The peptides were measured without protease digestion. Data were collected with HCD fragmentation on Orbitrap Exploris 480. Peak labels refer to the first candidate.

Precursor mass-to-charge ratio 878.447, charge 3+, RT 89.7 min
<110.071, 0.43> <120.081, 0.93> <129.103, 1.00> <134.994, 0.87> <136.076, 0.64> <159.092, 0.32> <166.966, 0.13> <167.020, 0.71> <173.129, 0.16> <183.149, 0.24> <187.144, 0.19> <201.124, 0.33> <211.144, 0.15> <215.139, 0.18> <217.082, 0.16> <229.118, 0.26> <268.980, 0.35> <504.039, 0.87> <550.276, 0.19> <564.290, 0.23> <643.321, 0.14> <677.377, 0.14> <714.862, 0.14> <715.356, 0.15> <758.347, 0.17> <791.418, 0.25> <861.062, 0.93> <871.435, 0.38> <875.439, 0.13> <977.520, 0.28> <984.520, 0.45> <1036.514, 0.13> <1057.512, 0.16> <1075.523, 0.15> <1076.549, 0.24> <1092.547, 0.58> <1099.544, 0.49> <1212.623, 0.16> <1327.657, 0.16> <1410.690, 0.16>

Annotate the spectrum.
- y4, 564.290
- y5 +L, 677.377
- y6 +N, 791.418
- y8 +VS, 977.520
- y9 +D, 1092.547
- b6, 643.321
- b7 +D, 758.347
- b8 +L, 871.435
- b9 +I, 984.520
- b10 +D, 1099.544
- b10++, 550.276
- b11 +L, 1212.623
- b12 +D, 1327.657
- b13++ +T, 714.862
- y9-NH3, 1075.523
- b13-H2O, 1410.690
- Imm-H, 110.071
- Imm-F, 120.081

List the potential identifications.
TGFSHIDLIDLDTIDVSNLNRQF
Probability correct: 99%